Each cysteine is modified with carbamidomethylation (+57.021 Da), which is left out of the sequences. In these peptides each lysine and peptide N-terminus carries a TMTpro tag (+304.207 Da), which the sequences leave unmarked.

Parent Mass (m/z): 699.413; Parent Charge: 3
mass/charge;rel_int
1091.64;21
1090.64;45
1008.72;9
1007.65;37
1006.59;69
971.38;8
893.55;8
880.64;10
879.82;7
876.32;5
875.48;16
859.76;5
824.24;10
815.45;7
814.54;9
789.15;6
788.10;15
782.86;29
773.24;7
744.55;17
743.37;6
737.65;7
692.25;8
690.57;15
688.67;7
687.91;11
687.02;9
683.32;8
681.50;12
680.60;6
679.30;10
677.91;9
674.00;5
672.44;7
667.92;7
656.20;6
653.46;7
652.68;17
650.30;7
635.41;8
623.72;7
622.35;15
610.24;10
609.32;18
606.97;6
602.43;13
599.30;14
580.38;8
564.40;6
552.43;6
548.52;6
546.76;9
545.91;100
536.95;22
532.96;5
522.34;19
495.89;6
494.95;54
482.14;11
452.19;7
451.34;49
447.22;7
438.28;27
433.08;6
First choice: FQVITIPQQQSAK [99%]
Molecular formula: C83[13C]14H160N20[15N]4O26; Explained intensity: 56%; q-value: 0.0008; Protein's organism: Homo sapiens; Measured neutral mass: 2095.217 Da
Assignments:
- 451.34: y1
- 522.34: y2
- 609.32: y3
- 1090.64: y7
- 545.91: y7^2+
- 602.43: y8^2+
- 580.38: b2
- 679.30: b3
- 893.55: b5
- 1006.59: b6
- 744.55: b10^2+
- 788.10: b11^2+
- 536.95: y7-H2O^2+
- 875.48: b5-H2O
- 494.95: b6-H2O^2+
- 876.32: b5-H2O 13C
- 1007.65: b6 13C
- 1091.64: y7 13C

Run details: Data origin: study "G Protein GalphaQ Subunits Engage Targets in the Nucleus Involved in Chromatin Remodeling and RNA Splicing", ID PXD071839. Organism: Homo sapiens. Proteins were digested with trypsin. Fragmentation was carried out by CID, with Orbitrap Fusion as the instrument. Fragment masses are of low resolution, good to about 0.5 m/z.